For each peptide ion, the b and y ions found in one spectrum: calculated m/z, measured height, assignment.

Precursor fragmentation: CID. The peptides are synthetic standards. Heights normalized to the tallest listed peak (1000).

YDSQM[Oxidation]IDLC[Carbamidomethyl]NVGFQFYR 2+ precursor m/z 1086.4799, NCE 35
[817.399,1000] y6; [1418.652,543] y11; [1190.541,473] y9; [1355.561,345] b11
[1030.510,295] y8; [1303.625,255] y10; [916.468,205] y7; [613.309,188] y4
[1531.736,173] y12; [760.378,136] y5; [485.251,126] y3; [947.435,104] y15++
[982.419,101] b8; [869.335,99] b7; [1678.772,82] y13; [1559.651,71] b13
[1256.492,67] b10; [754.308,65] b6; [1687.709,64] b14; [1142.449,63] b9
[1834.777,43] b15; [1412.582,40] b12; [903.919,40] y14++; [1997.841,39] b16
[338.182,38] y2; [641.224,38] b5; [494.188,15] b4; [839.889,14] y13++
[1004.948,7] y16++; [652.316,4] y10++; [366.130,4] b3; [1806.830,2] y14
[1893.862,1] y15; [515.759,1] y8++

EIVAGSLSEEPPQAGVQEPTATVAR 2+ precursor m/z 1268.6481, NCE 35
[1521.802,1000] y15; [1128.601,197] y11; [1015.494,193] b10; [715.410,148] y7
[1650.845,133] y16; [972.511,133] y9; [1866.919,76] y18; [1199.638,72] y12
[1408.695,72] b14; [844.452,71] y8; [1821.886,71] b18; [1564.785,62] b16
[761.405,55] y15++; [1424.749,55] y14; [1779.887,40] y17; [1062.532,34] y21++
[1692.844,27] b17; [1337.658,27] b13; [886.452,23] b9; [1071.579,22] y10
[670.377,20] b7; [446.272,17] y4; [1147.585,16] y23++; [1112.547,14] b11
[1034.021,13] y20++; [990.505,12] y19++; [1980.003,11] y19; [557.293,10] b6
[1327.696,10] y13; [1465.717,10] b15; [757.409,10] b8; [517.309,8] y5
[825.926,7] y16++; [600.323,5] y12++; [933.963,5] y18++; [1209.600,4] b12
[618.357,2] y6; [413.239,2] b4; [664.352,2] y13++; [470.261,1] b5
[1918.939,1] b19; [712.878,1] y14++

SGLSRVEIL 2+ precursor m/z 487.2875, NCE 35
[421.740,1000] b8++; [729.389,595] b7; [842.473,490] b8; [245.186,273] y2
[716.430,177] y6; [415.261,97] y7++; [600.346,97] b6; [365.198,74] b7++
[501.278,70] b5; [473.297,63] y4; [258.145,49] b3; [629.398,40] y5
[374.229,40] y3; [829.514,17] y7; [443.771,16] y8++; [345.177,13] b4
[145.061,5] b2; [315.203,4] y5++; [358.719,4] y6++; [300.677,3] b6++
[886.536,2] y8

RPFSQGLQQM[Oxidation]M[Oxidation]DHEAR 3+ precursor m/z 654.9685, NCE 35
[645.782,1000] y10++; [859.375,928] b14++; [786.426,565] b7; [246.156,397] y2
[903.898,345] y15++; [914.484,340] b8; [673.342,302] b6; [894.893,292] b15++
[794.853,289] b13++; [512.258,254] y4; [616.320,241] b5; [521.775,239] b9++
[921.355,234] y7; [774.320,218] y6; [457.746,197] b8++; [595.293,194] b10++
[375.199,186] y3; [256.632,158] y4++; [674.293,148] y11++; [1042.543,146] b9
[525.211,136] y8++; [1049.414,127] y8; [393.716,122] b7++; [461.181,120] y7++
[589.240,103] y9++; [387.664,71] y6++; [781.838,71] y13++; [254.161,55] b2
[337.174,54] b6++; [401.230,44] b3; [855.372,44] y14++; [488.262,42] b4
[1451.641,42] b12; [314.146,37] y5++; [726.324,30] b12++; [1177.472,29] y9
[1189.578,22] b10; [668.810,15] b11++; [1336.614,3] b11; [1290.557,3] y10
[201.118,2] b3++

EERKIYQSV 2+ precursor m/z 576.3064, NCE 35
[511.785,1000] y8++; [447.264,550] y7++; [517.767,440] b8++; [656.373,410] b5
[819.436,399] b6; [474.251,201] b7++; [947.495,181] b7; [543.289,146] b4
[496.240,118] y4; [415.194,94] b3; [205.118,78] y2; [333.177,70] y3
[737.419,60] y6; [893.520,40] y7; [410.222,30] b6++; [259.092,16] b2
[609.324,15] y5; [1034.526,7] b8; [369.213,7] y6++; [328.690,6] b5++
[272.148,2] b4++; [1022.563,1] y8

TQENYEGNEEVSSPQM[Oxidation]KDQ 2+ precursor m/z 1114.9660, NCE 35
[936.369,1000] b8; [936.409,1000] y8; [762.345,922] y6; [849.377,514] y7
[1293.523,478] b11; [1293.563,478] y11; [1464.627,324] y13; [1035.478,287] y9
[1467.587,240] b13; [1380.555,161] b12; [1164.520,158] y10; [1593.670,145] y14
[1065.412,116] b9; [1194.455,109] b10; [765.305,94] b6; [636.262,76] b5
[537.234,71] y4; [473.199,59] b4; [935.892,57] y16++; [1756.733,56] y15
[1407.606,53] y12; [390.198,43] y3; [1064.442,42] y18++; [1692.698,35] b15
[1870.776,31] y16; [704.306,21] y12++; [518.242,16] y9++; [1839.734,14] b16
[665.292,14] y5; [647.285,13] y11++; [359.156,12] b3; [822.326,12] b7
[984.418,12] b17++; [1564.640,7] b14; [797.339,6] y14++

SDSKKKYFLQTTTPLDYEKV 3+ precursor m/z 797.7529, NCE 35
[1073.539,1000] b18++; [764.904,666] b13++; [863.451,547] y7; [927.486,452] b16++
[613.332,298] b10++; [663.856,291] b11++; [1065.546,234] y9; [1166.594,227] y10
[714.380,214] b12++; [964.499,203] y8; [1009.017,188] b17++; [766.398,154] y6
[538.287,121] y4; [987.533,105] y16++; [549.303,104] b9++; [869.972,100] b15++
[674.383,65] b6; [653.314,61] y5; [1137.586,56] b19++; [1097.599,53] b9
[1051.580,51] y17++; [1294.652,40] y11; [777.906,39] y13++; [923.485,37] y15++
[1225.658,31] b10; [984.515,29] b8; [246.181,28] y2; [546.288,27] b5
[837.446,25] b7; [704.372,25] y12++; [492.761,18] b8++; [432.229,18] y7++
[1095.096,15] y18++; [1528.801,15] b13; [375.224,15] y3; [647.830,12] y11++
[418.193,9] b4; [1407.737,9] y12; [859.438,9] y14++; [533.277,7] y9++
[1326.705,6] b11; [327.161,5] y5++; [419.227,3] b7++; [1427.753,3] b12
[813.430,3] b14++; [290.098,2] b3; [1717.868,2] y14; [337.695,1] b6++
[1152.610,1] y19++

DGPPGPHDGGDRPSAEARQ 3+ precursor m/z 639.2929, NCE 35
[823.885,1000] y16++; [629.792,637] y12++; [746.848,480] y14++; [775.359,459] y15++
[572.279,390] y11++; [628.276,298] b13++; [457.744,236] y8++; [771.832,226] b16++
[758.379,218] y7; [374.215,182] y3; [885.401,158] b18++; [773.321,142] b8
[543.768,97] y10++; [579.750,84] b12++; [658.294,83] b7; [515.257,56] y9++
[574.294,53] y5; [698.322,53] y13++; [1002.391,49] b11; [807.351,45] b17++
[424.183,45] b5; [270.108,42] b3; [887.364,41] b10; [671.792,39] b14++
[914.480,39] y8; [252.132,32] y4++; [1143.550,24] y11; [661.326,23] y6
[367.161,23] b4; [501.699,23] b11++; [444.186,17] b10++; [1029.507,17] y9
[503.257,16] y4; [830.343,11] b9; [415.675,10] b9++; [707.311,9] b15++
[303.178,9] y2; [331.167,8] y6++; [900.922,7] y18++; [1158.492,5] b12
[287.651,5] y5++; [1258.577,3] y12; [387.164,2] b8++; [1086.529,2] y10

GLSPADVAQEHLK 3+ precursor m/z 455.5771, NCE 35
[597.809,1000] y11++; [554.293,195] y10++; [171.113,73] b2; [553.267,67] b11++
[412.735,58] y7++; [363.201,56] y6++; [258.145,43] b3; [505.767,34] y9++
[470.248,14] y8++; [654.351,14] y12++; [654.357,14] y5; [526.298,8] y4
[327.682,6] y5++; [260.197,5] y2; [609.809,3] b12++; [725.394,3] y6
[541.262,3] b6; [397.256,3] y3; [199.132,2] y3++; [147.113,2] y1
[355.198,1] b4; [824.462,1] y7; [263.653,1] y4++; [426.235,1] b5
[939.489,1] y8; [711.367,1] b8; [640.330,1] b7; [1010.527,1] y9
[1107.579,1] y10

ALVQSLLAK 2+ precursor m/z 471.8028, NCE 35
[758.477,1000] y7; [379.742,906] y7++; [659.409,708] y6; [531.350,350] y5
[185.128,316] b2; [284.197,196] b3; [444.318,130] y4; [331.234,104] y3
[725.456,97] b7; [218.150,90] y2; [412.255,86] b4; [796.493,78] b8
[436.284,59] y8++; [612.372,54] b6; [499.287,31] b5; [147.113,28] y1
[871.561,11] y8; [330.208,7] y6++; [266.179,1] y5++

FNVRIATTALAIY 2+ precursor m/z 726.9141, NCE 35
[579.835,1000] b11++; [636.377,869] b12++; [1158.663,253] b11; [544.317,140] b10++
[1087.626,106] b10; [295.165,56] y2; [974.542,52] b9; [701.409,35] b6
[903.505,33] b8; [366.202,24] y3; [479.286,23] y4; [802.457,23] b7
[630.372,19] b5; [487.775,18] b9++; [550.324,14] y5; [517.288,12] b4
[651.371,12] y6; [752.419,10] y7; [1191.710,9] y11; [1271.747,7] b12
[262.119,5] b2; [596.358,5] y11++; [452.256,5] b8++; [653.380,3] y12++
[823.456,3] y8; [1092.641,2] y10; [361.187,1] b3; [936.540,1] y9
[351.208,1] b6++

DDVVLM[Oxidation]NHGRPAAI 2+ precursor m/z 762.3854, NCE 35
[696.838,1000] b13++; [647.358,745] y12++; [584.352,628] y6; [721.410,566] y7
[1153.542,561] b10; [704.872,479] y13++; [661.320,478] b12++; [835.453,356] y8
[982.489,325] y9; [548.290,319] y10++; [1095.573,307] y10; [597.824,302] y11++
[371.229,271] y4; [940.419,253] b8; [330.130,194] b3; [429.198,164] b4
[577.275,142] b10++; [527.330,133] y5; [997.441,113] b9; [689.317,105] b6
[491.748,90] y9++; [542.282,87] b5; [625.801,56] b11++; [1194.641,47] y11
[803.360,24] b7; [418.230,16] y8++; [231.061,9] b2; [499.224,6] b9++